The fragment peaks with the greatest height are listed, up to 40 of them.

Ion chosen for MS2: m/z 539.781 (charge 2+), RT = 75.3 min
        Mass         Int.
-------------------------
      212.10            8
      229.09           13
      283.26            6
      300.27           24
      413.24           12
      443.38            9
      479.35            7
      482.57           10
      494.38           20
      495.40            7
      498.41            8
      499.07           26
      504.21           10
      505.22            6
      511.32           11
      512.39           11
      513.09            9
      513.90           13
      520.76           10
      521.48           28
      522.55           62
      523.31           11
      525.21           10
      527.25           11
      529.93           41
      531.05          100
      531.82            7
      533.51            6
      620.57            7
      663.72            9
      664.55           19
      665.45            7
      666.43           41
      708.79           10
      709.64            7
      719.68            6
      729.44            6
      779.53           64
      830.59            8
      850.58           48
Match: NNALD[Carbamidomethyl]FVTK - good
Calculated mass: 1077.5455 Da
Share of listed intensity explained: 47%
Protein: Apolipoprotein B-100 (APOB, P04114)
Position in protein: 3213-3221
Taxon: Homo sapiens
Measured neutral mass: 1077.547 Da
Order not shown by the fragments: F6-K9
Peak labels: 212.10 = b2-NH3; 229.09 = b2; 283.26 = b3-NH3; 300.27 = b3; 413.24 = b4; 494.38 = y4; 495.40 = y4 isotope; 531.05 = precursor-H2O 2+; 666.43 = y5; 779.53 = y6; 850.58 = y7

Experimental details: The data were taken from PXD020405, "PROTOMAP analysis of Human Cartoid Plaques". Sample: Homo sapiens. The study compares the proteome of ruptured (ulcerated) regions of human carotid atherosclerotic plaques with stable plaque tissue from the same specimens, using the PROTOMAP approach. The sample: material: carotid atherosclerotic plaque tissue; clinical group: carotid atherosclerosis; method: SDS-PAGE in-gel tryptic digest, label-free LC-MS/MS; fraction: gel band 1. Digestion was done with trypsin. Which fragmentation method? CID. Fragment masses are of low resolution, good to about 0.5 m/z.